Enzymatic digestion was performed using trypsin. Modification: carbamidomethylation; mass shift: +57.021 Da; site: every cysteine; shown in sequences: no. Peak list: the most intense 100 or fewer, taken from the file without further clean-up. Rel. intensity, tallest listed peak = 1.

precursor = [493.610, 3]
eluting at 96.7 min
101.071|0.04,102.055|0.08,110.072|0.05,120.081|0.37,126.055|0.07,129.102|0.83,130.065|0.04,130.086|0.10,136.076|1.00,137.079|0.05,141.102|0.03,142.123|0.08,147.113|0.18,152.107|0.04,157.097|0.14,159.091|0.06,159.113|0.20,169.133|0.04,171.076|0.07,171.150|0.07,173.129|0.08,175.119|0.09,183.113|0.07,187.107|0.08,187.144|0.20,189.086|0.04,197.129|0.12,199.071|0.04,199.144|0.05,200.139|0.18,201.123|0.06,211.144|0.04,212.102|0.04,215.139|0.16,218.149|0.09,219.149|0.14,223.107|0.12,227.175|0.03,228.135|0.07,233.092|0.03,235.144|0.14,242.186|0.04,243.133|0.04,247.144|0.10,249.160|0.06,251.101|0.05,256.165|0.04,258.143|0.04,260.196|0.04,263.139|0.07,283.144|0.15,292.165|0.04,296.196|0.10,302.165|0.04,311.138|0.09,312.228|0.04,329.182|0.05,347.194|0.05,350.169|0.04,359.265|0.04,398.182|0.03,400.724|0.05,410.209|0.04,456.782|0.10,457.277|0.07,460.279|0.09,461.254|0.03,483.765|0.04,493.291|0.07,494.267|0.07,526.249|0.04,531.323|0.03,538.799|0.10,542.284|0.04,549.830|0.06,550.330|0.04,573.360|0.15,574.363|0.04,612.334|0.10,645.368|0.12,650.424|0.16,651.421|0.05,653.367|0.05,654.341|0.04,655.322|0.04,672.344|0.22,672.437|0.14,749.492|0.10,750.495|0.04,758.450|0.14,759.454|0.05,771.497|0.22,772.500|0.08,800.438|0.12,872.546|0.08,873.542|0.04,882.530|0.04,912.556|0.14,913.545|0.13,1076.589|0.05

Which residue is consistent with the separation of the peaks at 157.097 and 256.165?
It works out to 99.068, which fits valine (V) (residue mass 99.068).

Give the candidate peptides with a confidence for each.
{"GVVFYLKPNWQK": 0.99}

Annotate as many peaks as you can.
| m/z | ion |
|---|---|
| 147.11 | y1 +K |
| 461.25 | y3 +WQ |
| 672.34 | y5 +PN |
| 800.44 | y6 +K |
| 400.72 | y6++ |
| 1076.59 | y8 +YL |
| 538.80 | y8++ |
| 612.33 | y9++ +F |
| 157.10 | b2 +GV |
| 256.17 | b3 +V |
| 130.09 | y1-NH3 |
| 258.14 | y2-NH3 |
| 655.32 | y5-NH3 |
| 129.10 | a2 |
| 398.18 | internal PNW |
| 410.21 | internal VFY |
| 101.07 | Q immonium |
| 120.08 | F immonium |
| 136.08 | Y immonium |
| 159.09 | W immonium |
| 137.08 | Y immonium isotope |

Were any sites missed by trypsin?
Missed sites: 0.

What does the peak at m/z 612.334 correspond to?
Ion y9++ is the peak at m/z 612.334: the last 9 residues (FYLKPNWQK), charge 2+.